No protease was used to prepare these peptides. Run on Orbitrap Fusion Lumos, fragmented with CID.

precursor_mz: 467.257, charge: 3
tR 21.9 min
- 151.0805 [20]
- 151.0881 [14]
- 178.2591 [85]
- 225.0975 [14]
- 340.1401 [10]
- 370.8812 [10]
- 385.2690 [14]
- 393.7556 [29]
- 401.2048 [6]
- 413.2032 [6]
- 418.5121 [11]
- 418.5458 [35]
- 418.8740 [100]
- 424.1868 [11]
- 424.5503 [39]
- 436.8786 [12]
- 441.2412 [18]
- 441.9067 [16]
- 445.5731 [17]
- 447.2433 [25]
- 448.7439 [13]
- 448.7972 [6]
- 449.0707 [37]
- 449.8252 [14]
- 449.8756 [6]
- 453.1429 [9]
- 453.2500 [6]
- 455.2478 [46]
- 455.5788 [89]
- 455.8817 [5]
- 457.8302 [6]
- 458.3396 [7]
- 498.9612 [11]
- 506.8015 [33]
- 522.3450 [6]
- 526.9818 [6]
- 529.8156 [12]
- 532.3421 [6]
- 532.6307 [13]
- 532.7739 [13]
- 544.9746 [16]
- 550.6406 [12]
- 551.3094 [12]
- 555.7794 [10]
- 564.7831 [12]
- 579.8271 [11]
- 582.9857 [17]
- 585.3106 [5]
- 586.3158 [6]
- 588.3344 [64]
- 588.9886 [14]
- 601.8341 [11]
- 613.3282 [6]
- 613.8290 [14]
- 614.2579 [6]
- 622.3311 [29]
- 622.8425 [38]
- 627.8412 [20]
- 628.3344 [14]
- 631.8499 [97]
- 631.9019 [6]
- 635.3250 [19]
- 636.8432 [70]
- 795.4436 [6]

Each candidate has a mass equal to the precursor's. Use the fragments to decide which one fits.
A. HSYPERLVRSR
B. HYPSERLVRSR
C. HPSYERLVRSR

A, HSYPERLVRSR.

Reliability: 99%
Assignments:
| m/z | ion |
|---|---|
| 631.85 | y_10^2 |
| 588.33 | y_9^2 |
| 622.84 | y_10-18^2 |
| 506.80 | y_8^2 |
| 393.76 | y_6^2 |
| 225.10 | b_2 |
| 579.83 | y_9-17^2 |
| 613.33 | b_10^2 |
| 614.26 | b_5 |